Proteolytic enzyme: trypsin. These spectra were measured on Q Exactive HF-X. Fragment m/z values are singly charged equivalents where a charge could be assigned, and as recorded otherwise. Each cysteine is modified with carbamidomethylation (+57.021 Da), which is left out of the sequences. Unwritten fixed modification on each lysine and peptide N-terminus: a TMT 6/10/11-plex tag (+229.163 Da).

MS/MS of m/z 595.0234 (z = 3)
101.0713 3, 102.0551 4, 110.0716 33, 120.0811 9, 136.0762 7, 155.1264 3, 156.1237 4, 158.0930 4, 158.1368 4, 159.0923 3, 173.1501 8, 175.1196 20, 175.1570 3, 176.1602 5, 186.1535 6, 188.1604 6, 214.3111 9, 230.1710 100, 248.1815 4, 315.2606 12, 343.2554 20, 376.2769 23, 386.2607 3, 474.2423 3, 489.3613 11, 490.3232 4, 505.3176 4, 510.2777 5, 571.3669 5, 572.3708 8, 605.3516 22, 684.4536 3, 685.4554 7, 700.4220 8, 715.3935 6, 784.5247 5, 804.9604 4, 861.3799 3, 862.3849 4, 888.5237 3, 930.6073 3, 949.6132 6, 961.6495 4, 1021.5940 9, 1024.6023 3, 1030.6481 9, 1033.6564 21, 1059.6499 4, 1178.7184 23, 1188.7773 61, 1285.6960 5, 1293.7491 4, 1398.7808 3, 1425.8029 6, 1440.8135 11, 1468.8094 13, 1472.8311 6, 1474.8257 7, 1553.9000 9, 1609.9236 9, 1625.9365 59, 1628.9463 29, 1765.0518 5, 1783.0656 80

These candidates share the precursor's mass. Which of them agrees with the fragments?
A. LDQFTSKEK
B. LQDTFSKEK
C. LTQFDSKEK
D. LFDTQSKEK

D
Matched b and y ions by option: 5 for A, 5 for B, 6 for C and 9 for D.

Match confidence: confident
Fragment assignments:
ion	m/z
intact tag	230.17
precursor	1783.07
y1	376.28
y6	1178.72
b3	605.35
b1	343.26
a1	315.26
y8	1440.81
imm. F	120.08
y4	949.61
y7	1293.75
y2	505.32
y5-H2O	1059.65
imm. E	102.06
b2	490.32
imm. Q	101.07